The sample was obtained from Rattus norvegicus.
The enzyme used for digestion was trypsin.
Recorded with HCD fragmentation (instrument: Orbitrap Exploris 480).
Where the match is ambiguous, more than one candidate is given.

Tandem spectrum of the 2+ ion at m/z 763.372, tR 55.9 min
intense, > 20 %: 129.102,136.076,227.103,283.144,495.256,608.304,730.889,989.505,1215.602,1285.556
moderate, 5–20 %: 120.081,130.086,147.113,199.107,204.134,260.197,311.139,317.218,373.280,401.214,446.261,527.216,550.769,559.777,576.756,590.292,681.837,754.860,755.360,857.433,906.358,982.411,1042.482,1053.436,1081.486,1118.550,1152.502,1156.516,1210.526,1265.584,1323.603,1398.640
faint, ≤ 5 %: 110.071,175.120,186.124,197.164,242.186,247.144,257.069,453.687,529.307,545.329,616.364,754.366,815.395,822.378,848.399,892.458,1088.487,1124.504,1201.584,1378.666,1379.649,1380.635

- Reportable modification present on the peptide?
  Nope.

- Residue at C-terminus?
  R (arginine).

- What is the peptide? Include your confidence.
  #1 YFPEPESFKPER | 99%

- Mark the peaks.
  608.304 [y10(2+)] | 495.256 [y8(2+)] | 989.505 [y8] | 1215.602 [y10] | 283.144 [a2] | 227.103 [int(PE)] | 136.076 [immonium Y] | 120.081 [immonium F] | 199.107 [int(PE-CO)] | 311.139 [b2] | 681.837 [y11(2+)] | 755.360 [p-NH3(2+) M+1] | 401.214 [y3] | 1118.550 [y9] | 754.860 [p-NH3(2+)] | 550.769 [y9-H2O(2+)] | 559.777 [y9(2+)] | 175.120 [y1] | 892.458 [y7] | 754.366 [p-H2O(2+)] | 529.307 [y4]

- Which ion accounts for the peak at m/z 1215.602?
  m/z: 1215.602 | Ion: y10 | Description: the last 10 residues (PEPESFKPER), charge 1+

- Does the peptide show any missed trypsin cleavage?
  No missed cleavages.

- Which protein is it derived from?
  24-hydroxycholesterol 7-alpha-hydroxylase (Cyp39a1, A6JJ27), residues 379 to 390 (not unique: other genes encoding it, 1).